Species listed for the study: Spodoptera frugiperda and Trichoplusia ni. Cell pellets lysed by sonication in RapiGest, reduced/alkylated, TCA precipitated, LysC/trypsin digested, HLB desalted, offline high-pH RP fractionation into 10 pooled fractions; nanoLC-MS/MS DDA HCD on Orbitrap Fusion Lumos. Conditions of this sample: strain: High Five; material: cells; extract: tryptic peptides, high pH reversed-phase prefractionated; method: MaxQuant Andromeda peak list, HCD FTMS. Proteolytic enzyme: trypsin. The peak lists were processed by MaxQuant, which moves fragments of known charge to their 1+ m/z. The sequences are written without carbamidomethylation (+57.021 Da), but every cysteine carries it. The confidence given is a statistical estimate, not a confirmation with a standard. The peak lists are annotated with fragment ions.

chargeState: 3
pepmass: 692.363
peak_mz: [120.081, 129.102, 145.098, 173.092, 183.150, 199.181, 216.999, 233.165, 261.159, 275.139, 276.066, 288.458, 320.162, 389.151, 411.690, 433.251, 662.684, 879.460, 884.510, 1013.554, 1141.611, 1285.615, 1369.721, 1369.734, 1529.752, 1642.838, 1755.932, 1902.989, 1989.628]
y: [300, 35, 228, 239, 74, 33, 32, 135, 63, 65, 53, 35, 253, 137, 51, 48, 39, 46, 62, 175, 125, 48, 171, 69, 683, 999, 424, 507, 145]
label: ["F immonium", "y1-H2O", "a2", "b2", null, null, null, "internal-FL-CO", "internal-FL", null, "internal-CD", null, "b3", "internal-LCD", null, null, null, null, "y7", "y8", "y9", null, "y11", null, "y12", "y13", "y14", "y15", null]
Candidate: TAFLLCDIQETFRPHVK
Est. probability: 99%
Molecular formula: C94H147N25O26S
Backbone bonds with an ion: 8 of 16
Source protein: Isochorismatase domain-containing protein 1-like isoform X1 (LOC113504084, A0A7E5WNS2)
Residues: 17-33
Residues the ladder does not order: T1-A2, D7-I8, T11-K17